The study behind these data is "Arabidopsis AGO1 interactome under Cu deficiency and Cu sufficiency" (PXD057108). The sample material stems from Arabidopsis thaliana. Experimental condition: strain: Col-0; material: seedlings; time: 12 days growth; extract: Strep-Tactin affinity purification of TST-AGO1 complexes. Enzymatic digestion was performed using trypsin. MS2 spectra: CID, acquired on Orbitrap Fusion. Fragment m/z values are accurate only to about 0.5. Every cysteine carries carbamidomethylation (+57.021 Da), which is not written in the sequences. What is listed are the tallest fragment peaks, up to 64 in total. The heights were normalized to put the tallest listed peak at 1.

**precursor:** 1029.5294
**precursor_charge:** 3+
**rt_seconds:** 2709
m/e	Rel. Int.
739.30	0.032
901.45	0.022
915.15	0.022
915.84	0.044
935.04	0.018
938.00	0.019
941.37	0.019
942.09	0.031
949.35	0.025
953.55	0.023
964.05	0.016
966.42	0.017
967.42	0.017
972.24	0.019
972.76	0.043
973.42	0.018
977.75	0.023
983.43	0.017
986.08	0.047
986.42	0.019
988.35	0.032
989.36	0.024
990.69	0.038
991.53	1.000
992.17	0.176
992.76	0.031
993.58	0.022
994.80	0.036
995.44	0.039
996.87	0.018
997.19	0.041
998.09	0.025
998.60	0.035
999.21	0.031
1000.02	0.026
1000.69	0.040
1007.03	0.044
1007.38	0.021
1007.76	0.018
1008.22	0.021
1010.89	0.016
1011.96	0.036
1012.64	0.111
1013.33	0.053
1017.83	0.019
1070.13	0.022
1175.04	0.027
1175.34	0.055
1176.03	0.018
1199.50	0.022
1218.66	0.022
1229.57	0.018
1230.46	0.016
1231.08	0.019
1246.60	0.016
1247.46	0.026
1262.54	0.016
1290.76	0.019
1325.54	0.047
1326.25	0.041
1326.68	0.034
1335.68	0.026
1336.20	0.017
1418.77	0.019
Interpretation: HDAIASGSPLPVQASGSPLSVQASKPADSSPK, probability 60%; alternatively something unlisted, probability 40%
Neutral mass: 3085.566 Da
Annotated peaks: 739.30 -> b(8), 949.35 -> b(10)